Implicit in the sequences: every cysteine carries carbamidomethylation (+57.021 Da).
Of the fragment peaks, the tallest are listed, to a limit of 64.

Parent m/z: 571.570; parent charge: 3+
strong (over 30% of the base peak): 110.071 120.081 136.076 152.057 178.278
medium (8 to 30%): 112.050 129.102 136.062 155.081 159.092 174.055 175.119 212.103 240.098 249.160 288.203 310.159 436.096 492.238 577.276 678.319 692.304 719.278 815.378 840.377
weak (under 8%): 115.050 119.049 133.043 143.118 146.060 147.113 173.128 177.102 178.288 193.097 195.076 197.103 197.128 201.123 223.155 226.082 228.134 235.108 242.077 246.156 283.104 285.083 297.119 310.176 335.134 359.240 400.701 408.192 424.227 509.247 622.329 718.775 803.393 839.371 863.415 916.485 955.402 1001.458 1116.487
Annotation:
175.119,y1
492.238,y4
678.319,y5
815.378,y6
408.192,y6²⁺
1001.458,y7
1116.487,y8
718.775,y10²⁺
249.160,a2
436.096,internal CCD
110.071,imm. H
133.043,imm. C(cam)
136.076,imm. Y
159.092,imm. W
Rank 1: YLCCDWHWTTDR
Chance of being right: 99%
Modified residues: only the fixed ones
Elemental formula: C75H101N21O22S2
Calculated monoisotopic mass: 1711.6871 Da

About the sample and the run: The analysed material came from Mus musculus. Protein digestion was performed with trypsin. Instrument: LTQ Orbitrap, HCD.